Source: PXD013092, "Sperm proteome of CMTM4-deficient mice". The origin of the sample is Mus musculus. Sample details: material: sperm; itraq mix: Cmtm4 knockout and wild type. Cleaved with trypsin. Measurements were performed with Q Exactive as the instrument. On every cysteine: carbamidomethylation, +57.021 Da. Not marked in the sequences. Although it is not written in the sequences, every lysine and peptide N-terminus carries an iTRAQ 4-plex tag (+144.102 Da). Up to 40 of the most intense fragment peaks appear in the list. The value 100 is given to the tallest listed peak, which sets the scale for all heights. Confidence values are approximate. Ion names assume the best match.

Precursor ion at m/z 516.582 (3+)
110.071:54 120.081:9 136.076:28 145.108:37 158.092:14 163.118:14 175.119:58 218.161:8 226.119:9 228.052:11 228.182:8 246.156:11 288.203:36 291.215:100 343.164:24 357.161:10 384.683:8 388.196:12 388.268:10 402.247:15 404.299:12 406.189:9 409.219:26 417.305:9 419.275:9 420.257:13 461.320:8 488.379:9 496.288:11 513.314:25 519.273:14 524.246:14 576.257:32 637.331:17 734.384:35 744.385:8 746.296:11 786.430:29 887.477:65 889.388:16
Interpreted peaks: imm H (110.071), imm Y (136.076), intact tag (145.108), y1-NH3 (158.092), y1 (175.119), y2 (246.156), b5²⁺ (357.161), b2 (388.196), y3 (409.219), y4 (524.246), b4 (576.257), y5 (637.331), y6 (734.384)
Suggested sequence: NEMGHTPLDYAR (0.99)
Modified residues: only the fixed ones
Molecular formula: C63[13C]3H102N19[15N]O21S
Monoisotopic mass: 1546.7320 Da
Backbone bonds with an ion: 9 of 11
Protein: Mitochondrial disaggregase (Clpb, Q60649)
Taxon: Mus musculus
Observed mass: 1546.724 Da
Stretches of unproven order: N1-E2, M3-G4